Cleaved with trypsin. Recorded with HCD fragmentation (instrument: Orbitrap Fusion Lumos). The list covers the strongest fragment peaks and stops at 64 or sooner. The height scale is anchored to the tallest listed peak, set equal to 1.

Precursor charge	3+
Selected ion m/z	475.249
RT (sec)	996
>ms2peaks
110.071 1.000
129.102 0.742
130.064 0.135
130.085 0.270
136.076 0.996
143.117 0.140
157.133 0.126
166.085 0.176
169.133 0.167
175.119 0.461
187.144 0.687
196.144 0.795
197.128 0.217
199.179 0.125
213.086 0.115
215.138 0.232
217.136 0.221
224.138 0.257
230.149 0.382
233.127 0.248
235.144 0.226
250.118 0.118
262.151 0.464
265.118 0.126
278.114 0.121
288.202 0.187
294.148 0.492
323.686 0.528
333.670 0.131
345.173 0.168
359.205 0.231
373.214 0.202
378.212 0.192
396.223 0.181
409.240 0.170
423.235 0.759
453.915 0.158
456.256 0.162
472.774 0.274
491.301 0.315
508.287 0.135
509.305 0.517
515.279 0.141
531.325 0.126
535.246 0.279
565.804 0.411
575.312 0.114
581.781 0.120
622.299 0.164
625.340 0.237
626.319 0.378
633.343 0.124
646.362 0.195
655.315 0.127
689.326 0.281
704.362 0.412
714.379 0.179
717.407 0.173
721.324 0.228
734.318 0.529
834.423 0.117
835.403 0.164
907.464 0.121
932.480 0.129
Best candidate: QIAT[-18.0106]LHAQVADM[+15.9949]K
Confidence: 80%
Next best: none of these 20%
Identified fragments:
* 110.07 = imm. H
* 129.10 = y1-H2O
* 130.09 = y1-NH3
* 224.14 = b2-H2O
* 230.15 = y2-CH4SO
* 294.15 = y2
* 323.69 = b6++
* 345.17 = y6-H2O++
* 359.21 = b7++
* 378.21 = b4-H2O
* 396.22 = b4
* 423.24 = b8++
* 453.92 = prec-CH4SO+++
* 472.77 = b9++
* 491.30 = b5-H2O
* 508.29 = b10++
* 509.31 = b5
* 515.28 = y5-CH4SO
* 565.80 = b11++
* 646.36 = b6
* 689.33 = y6-H2O
* 714.38 = y7-CH4SO
* 717.41 = b7